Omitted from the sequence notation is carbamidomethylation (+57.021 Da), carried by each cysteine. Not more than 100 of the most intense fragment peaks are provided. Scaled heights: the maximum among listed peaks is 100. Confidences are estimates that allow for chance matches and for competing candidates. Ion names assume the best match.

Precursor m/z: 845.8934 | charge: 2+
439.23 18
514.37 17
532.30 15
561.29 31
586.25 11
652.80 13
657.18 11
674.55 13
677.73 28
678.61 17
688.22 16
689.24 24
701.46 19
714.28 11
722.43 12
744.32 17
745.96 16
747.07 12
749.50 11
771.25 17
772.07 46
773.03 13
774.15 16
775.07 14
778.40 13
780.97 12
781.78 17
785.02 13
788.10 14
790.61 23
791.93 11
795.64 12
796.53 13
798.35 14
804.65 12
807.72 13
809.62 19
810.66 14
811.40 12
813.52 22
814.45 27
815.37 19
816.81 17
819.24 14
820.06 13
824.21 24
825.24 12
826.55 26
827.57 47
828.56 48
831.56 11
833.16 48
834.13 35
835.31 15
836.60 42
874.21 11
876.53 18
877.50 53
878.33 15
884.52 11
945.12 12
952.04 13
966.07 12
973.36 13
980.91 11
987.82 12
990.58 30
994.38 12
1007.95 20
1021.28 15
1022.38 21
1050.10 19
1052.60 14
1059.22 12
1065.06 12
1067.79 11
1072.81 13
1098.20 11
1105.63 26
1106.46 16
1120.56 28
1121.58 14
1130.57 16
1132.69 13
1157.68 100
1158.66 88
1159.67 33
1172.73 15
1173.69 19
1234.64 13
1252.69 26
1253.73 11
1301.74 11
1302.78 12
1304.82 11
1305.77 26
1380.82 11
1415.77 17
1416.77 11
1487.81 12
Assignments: {"y_8": 877.50, "parent-H2O(2+)": 836.60, "y_5": 561.29, "y_9": 990.58, "b_6": 814.45, "y_10": 1105.63, "y_11": 1252.69, "y_7": 790.61, "b_5": 701.46, "b_3": 439.23, "y_12": 1415.77, "b_9": 1130.57, "y_10 13C": 1106.46, "y_8 13C": 878.33, "y_11-H2O": 1234.64, "b_12": 1487.81, "y_11 13C": 1253.73, "y_12 13C": 1416.77, "b_4": 586.25}
Hits:
1) M(ox)QYFDISNDPFLGK (very high, 99%)
Modifications: oxidation on M1 | Elemental formula: C77H111N17O24S | Calculated monoisotopic mass: 1689.7709 Da | Error: +0.8 ppm | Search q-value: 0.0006 | Organism: Ceratopteris richardii

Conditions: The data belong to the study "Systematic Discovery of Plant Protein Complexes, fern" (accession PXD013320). Sample organism: Ceratopteris richardii. Sample details: run type: fraction series; material: frond extract; extract: native extract, size exclusion chromatography. Protein digestion was performed with trypsin. The instrument was Orbitrap Fusion. Fragment m/z values are accurate only to about 0.5.